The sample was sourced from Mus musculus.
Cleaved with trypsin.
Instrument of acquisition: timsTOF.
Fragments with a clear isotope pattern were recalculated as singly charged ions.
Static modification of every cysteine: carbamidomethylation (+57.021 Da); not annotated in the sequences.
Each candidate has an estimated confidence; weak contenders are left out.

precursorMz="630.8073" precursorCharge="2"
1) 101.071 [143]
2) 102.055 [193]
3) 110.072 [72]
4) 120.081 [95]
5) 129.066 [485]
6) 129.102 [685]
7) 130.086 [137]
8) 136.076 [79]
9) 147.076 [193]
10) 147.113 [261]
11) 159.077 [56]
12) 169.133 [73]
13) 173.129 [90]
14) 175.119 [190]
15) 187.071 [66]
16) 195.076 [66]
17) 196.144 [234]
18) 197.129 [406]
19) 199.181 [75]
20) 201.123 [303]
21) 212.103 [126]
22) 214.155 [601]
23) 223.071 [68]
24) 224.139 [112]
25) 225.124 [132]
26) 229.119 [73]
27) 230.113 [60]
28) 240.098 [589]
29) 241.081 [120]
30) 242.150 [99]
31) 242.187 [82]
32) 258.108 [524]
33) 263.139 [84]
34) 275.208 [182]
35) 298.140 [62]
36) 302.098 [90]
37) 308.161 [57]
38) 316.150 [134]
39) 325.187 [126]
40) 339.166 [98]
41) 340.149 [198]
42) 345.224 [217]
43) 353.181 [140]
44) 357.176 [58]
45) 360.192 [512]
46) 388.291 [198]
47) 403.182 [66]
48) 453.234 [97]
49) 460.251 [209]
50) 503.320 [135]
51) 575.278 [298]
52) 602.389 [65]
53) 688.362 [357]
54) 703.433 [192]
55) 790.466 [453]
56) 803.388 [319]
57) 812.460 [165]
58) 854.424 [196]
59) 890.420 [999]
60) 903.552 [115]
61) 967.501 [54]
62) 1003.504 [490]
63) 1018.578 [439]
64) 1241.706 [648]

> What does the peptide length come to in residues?
Length: 11 residues.

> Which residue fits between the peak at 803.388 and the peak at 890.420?
Subtraction gives 87.032, which matches the residue mass of serine (S) (87.032).

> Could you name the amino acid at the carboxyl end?
Residue: arginine (R).

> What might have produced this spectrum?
{"EQISDIDDAVR": 0.99}

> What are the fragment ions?
101.071 = immonium Q | 102.055 = a1 | 175.119 = y1 | 230.113 = a2 | 240.098 = b2-H2O | 241.081 = b2-NH3 | 258.108 = b2 | 298.140 = ISD-H2O internal | 302.098 = DDA internal | 316.150 = ISD internal | 345.224 = y3 | 353.181 = b3-H2O | 460.251 = y4 | 575.278 = y5 | 688.362 = y6 | 803.388 = y7 | 890.420 = y8 | 1003.504 = y9

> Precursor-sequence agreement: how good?
The expected m/z is 630.8070, making the error +0.5 ppm.

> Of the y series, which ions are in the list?
y1, y3, y4, y5, y6, y7, y8 and y9.

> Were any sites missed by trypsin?
There are none.

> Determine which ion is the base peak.
It is y8 at m/z 890.420: the last 8 residues (SDIDDAVR), charge 1+.